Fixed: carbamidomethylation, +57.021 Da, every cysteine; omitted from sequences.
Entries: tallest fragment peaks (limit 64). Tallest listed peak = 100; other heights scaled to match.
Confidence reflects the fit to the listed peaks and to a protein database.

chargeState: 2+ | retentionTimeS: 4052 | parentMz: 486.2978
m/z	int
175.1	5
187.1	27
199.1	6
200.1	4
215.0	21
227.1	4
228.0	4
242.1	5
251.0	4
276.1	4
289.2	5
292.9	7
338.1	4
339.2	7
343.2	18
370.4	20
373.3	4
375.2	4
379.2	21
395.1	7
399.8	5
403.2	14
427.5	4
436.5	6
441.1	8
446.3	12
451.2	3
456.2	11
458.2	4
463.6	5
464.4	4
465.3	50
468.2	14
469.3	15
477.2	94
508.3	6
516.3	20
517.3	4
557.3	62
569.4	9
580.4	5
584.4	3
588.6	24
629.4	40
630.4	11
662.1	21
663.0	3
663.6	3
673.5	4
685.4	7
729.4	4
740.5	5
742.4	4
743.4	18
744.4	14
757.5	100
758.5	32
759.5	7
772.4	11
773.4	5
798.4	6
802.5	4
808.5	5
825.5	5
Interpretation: TLQLLNAAK
Match probability: 99%
Modifications: none; Chemical formula: C43H78N12O13; Calculated monoisotopic mass: 970.5811 Da; Intensity explained: 50%; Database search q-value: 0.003; Source protein: Enoyl-CoA hydratase (HNR31_000487, A0A7V9Z4D7); Protein's organism: Thermaerobacillus caldiproteolyticus; Observed mass: 970.581 Da
Peak identities:
m/z 187.1: a2
m/z 215.0: b2
m/z 289.2: y3
m/z 343.2: b3
m/z 379.2: y7^2
m/z 403.2: y4
m/z 456.2: b4
m/z 477.2: precursor-H2O^2
m/z 516.3: y5
m/z 517.3: y5 13C
m/z 569.4: b5
m/z 629.4: y6
m/z 630.4: y6 13C
m/z 757.5: y7
m/z 758.5: y7 13C
m/z 808.5: b8-NH3
m/z 825.5: b8

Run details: Species sampled: Thermaerobacillus caldiproteolyticus. Conditions of this sample: strain: 1A02591; material: culture supernatant (secretome); medium: casein medium (0.3% casein, 0.2% yeast extract, artificial seawater, pH 7.5); time: 12 h growth at 55°C; extract: TCA/acetone precipitated proteins, trypsin digest; genome: JAEILW000000000. Protease for the digest: trypsin. Fragment spectra were generated by CID and measured on LTQ Orbitrap Elite. MS2 resolution: low (0.5 m/z tolerance).